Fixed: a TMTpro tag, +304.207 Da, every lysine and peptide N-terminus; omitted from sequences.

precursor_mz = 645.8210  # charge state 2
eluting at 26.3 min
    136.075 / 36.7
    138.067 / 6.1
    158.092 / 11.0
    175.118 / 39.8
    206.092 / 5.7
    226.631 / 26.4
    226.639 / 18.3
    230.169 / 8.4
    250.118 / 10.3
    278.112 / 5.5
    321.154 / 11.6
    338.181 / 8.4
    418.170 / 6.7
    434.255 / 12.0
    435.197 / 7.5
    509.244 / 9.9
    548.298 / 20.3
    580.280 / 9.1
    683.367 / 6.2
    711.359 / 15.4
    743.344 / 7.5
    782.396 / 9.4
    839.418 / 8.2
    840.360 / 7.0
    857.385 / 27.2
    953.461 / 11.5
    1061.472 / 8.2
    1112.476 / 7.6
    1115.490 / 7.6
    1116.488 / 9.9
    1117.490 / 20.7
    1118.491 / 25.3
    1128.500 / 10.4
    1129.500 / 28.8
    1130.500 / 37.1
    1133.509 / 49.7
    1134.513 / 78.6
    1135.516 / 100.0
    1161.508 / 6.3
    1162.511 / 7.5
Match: ENYAGNYR (confidence 99%)
Molecular formula: C50[13C]7H84N14[15N]2O18
Theoretical neutral mass: 1289.6325 Da
Mass error: -3.9 ppm
Explained intensity: 35%
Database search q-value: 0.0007
Organism: Mus musculus
Precursor neutral mass: 1289.627 Da
Explained peaks:
    136.075 / 36.7 [Imm-Y]
    138.067 / 6.1 [?]
    158.092 / 11.0 [y1-NH3]
    175.118 / 39.8 [y1]
    206.092 / 5.7 [?]
    226.631 / 26.4 [?]
    226.639 / 18.3 [?]
    230.169 / 8.4 [?]
    250.118 / 10.3 [?]
    278.112 / 5.5 [?]
    321.154 / 11.6 [y2-NH3]
    338.181 / 8.4 [y2]
    418.170 / 6.7 [?]
    434.255 / 12.0 [b1]
    435.197 / 7.5 [y3-NH3]
    509.244 / 9.9 [y4]
    548.298 / 20.3 [b2]
    580.280 / 9.1 [y5]
    683.367 / 6.2 [a3]
    711.359 / 15.4 [b3]
    743.344 / 7.5 [y6]
    782.396 / 9.4 [b4]
    839.418 / 8.2 [b5]
    840.360 / 7.0 [y7-NH3]
    857.385 / 27.2 [y7]
    953.461 / 11.5 [b6]
    1061.472 / 8.2 [?]
    1112.476 / 7.6 [?]
    1115.490 / 7.6 [?]
    1116.488 / 9.9 [?]
    1117.490 / 20.7 [?]
    1118.491 / 25.3 [?]
    1128.500 / 10.4 [?]
    1129.500 / 28.8 [?]
    1130.500 / 37.1 [?]
    1133.509 / 49.7 [?]
    1134.513 / 78.6 [?]
    1135.516 / 100.0 [?]
    1161.508 / 6.3 [?]
    1162.511 / 7.5 [?]

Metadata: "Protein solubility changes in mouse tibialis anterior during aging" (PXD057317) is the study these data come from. Organism: Mus musculus. Conditions of this sample: material: tibialis anterior muscle; fraction: 42. Protein cleavage by trypsin. Acquisition: HCD on Orbitrap Exploris 480.